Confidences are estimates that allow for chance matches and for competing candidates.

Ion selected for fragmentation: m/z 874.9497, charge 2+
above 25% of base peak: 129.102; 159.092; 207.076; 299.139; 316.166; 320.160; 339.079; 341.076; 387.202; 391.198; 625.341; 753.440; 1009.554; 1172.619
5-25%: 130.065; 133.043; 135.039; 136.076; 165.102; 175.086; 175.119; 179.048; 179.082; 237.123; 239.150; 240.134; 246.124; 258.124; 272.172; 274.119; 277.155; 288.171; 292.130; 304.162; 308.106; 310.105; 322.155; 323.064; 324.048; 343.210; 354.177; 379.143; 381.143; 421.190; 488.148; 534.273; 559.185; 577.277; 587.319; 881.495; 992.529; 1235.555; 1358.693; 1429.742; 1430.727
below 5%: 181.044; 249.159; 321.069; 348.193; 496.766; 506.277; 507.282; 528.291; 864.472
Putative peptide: (carb)-YLAWYQQKPGQAPR
How sure: very strong
Alternative assignments: none close
Modified residues: carbamylation on the N-terminus
Chemical formula: C81H117N23O21
Monoisotopic mass: 1747.8794 Da
Matched intensity: 50%
Residues the ladder does not order: G10-Q11
Marked peaks: y6 at 625.34 | b2 at 320.16 | b3 at 391.20 | y10 at 1172.62 | b1 at 207.08 | y9 at 1009.55 | y7 at 753.44 | Imm-W at 159.09 | y8 at 881.50 | a1 at 179.08 | y11 at 1358.69 | Imm-Y at 136.08 | y12 at 1429.74 | y1 at 175.12 | int AW at 258.12 | y9-NH3 at 992.53 | b4 at 577.28 | int YQ at 292.13 | y2 at 272.17 | int LAWY at 534.27 | int AWY at 421.19 | y3 at 343.21 | int PGQA at 354.18 | y8-NH3 at 864.47 | y5 at 528.29 | y9-NH3++ at 496.77

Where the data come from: Sample origin: Homo sapiens. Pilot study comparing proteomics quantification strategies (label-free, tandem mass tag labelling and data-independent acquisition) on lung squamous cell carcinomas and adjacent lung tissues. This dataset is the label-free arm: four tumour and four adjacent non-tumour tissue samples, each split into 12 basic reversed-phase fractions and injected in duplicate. Recorded for this sample: material: lung tissue; clinical group: lung squamous cell carcinoma tumor; method: label-free LC-MS/MS, Q Exactive, basic reversed-phase fractionation; fraction: bRPLC fraction 08. Fragmented by HCD.